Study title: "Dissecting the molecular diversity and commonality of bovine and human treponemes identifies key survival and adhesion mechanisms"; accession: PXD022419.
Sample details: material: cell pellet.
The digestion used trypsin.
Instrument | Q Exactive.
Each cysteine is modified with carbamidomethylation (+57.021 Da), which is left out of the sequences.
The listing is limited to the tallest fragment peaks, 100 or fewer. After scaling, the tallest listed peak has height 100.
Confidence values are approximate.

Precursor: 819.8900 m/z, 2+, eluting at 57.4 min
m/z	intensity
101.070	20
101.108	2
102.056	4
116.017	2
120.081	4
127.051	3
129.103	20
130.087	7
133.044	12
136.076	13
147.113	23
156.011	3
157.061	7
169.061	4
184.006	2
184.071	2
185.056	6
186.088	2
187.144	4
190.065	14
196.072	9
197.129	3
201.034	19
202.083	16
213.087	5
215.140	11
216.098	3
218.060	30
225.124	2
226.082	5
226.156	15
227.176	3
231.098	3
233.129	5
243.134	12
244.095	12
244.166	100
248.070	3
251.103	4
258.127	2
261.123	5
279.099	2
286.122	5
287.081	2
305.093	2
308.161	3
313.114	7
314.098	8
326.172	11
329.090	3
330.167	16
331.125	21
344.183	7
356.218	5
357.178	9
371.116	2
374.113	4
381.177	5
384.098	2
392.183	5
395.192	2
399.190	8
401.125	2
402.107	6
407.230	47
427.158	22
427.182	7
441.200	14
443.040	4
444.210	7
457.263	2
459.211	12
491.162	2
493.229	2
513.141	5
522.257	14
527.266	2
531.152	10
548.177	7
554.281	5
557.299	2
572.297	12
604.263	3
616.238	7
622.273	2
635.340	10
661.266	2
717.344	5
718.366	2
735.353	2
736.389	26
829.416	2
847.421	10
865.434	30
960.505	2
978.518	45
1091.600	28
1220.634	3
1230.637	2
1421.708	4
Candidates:
- GCSNELLETLDYPK [99%]
Modified residues: only the fixed ones
Elemental formula: C70H111N17O26S
Error: +2.9 ppm
Measured neutral mass: 1637.765 Da
Order taken from the database: G1-C2
Ions assigned:
- y1, 147.113
- y2, 244.166
- y3, 407.230
- y4, 522.257
- y5, 635.340
- y6, 736.389
- y7, 865.434
- y8, 978.518
- y9, 1091.600
- y10, 1220.634
- y12, 1421.708
- b2, 218.060
- b3, 305.093
- b5, 548.177
- b6, 661.266
- y1-H2O, 129.103
- y1-NH3, 130.087
- y2-H2O, 226.156
- y7-H2O, 847.421
- y8-H2O, 960.505
- b3-H2O, 287.081
- b4-H2O, 401.125
- b4-NH3, 402.107
- b5-NH3, 531.152
- a2, 190.065
- int(SN-H2O), 184.071
- int(TL-CO), 187.144
- int(TL-H2O), 197.129
- int(SN), 202.083
- int(ET-H2O), 213.087
- int(TL), 215.140
- int(NE-CO), 216.098
- int(EL-H2O), 225.124
- int(NE-H2O), 226.082
- int(LL), 227.176
- int(ET), 231.098
- int(YP-CO), 233.129
- int(EL), 243.134
- int(NE), 244.095
- int(CS), 248.070
- int(DY-CO), 251.103
- int(YP), 261.123
- int(DY), 279.099
- int(SNE-H2O), 313.114
- int(LET-H2O), 326.172
- int(TLD), 330.167
- int(SNE), 331.125
- int(LET), 344.183
- int(ELL), 356.218
- int(NEL), 357.178
- int(LDY), 392.183
- int(SNEL), 444.210
- int(LLET), 457.263
- int(ETLD), 459.211
- int(TLDY), 493.229
- immonium K, 101.108
- immonium E, 102.056
- immonium C(cam), 133.044
- immonium Y, 136.076